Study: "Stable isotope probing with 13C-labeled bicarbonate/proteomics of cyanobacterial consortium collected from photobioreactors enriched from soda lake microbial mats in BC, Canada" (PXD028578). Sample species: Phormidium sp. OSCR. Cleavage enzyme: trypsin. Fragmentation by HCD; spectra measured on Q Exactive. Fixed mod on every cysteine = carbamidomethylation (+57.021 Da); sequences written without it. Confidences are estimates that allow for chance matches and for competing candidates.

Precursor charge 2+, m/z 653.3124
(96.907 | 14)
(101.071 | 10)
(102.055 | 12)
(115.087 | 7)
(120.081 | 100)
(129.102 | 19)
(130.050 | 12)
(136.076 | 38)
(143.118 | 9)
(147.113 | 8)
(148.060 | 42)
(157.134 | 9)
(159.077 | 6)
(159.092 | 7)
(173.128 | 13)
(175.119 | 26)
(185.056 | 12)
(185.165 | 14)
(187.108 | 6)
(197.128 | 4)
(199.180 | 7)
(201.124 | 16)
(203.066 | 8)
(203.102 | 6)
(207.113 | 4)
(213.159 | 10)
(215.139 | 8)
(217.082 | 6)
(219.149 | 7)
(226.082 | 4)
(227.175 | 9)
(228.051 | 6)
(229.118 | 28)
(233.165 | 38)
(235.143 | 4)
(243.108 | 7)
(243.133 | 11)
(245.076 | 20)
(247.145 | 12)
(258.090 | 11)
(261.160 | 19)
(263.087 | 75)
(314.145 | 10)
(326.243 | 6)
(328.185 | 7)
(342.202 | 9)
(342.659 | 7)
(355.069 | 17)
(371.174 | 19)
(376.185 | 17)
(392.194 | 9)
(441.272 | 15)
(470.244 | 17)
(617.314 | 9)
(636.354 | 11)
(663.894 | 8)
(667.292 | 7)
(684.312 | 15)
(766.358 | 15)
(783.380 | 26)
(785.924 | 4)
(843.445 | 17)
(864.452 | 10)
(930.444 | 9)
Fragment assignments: y(1) (148.060), y(2) (263.087), b(2) (243.108), b(3) (314.145), b(6) (684.312), b(7) (783.380), b(8) (930.444), y(1)-H2O (130.050), y(2)-H2O (245.076), b(2)-NH3 (226.082), b(6)-NH3 (667.292), b(7)-NH3 (766.358), a(1) (101.071), internal-PCI (371.174), internal-FID (376.185), internal-PCIV (470.244), internal-PCIVF (617.314), imm(E) (102.055), imm(F) (120.081)
Ranking:
  QNAPCIVFIDE (prob. 99%)
Elemental formula: C57H88N14O19S
Mass error: +2.4 ppm
Matched intensity: 45%
Residues the ladder does not order: Q1-N2, P4-I6